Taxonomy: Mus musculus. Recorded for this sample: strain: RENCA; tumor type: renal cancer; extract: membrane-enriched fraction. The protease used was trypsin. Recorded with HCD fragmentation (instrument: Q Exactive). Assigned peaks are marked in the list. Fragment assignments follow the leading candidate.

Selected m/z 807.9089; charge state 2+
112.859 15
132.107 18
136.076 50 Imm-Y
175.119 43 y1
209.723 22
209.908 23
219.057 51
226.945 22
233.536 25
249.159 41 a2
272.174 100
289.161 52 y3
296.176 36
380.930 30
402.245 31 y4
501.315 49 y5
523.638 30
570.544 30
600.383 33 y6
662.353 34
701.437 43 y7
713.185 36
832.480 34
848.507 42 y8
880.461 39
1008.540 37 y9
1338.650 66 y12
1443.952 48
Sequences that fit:
  YLDQSC[+57.0215]FTVVLGGR [highly likely, 90%]
PTMs: carbamidomethylation on C6
Share of listed intensity explained: 45%
Bonds covered: 9 of 13
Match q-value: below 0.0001
Source protein: Aldehyde dehydrogenase family 3 member B1 (Aldh3b1, Q80VQ0)
Position in protein: 157-170
Species: Mus musculus
Precursor neutral mass: 1613.803 Da
Order not fixed by the main ion series: Y1-L2, D3-S5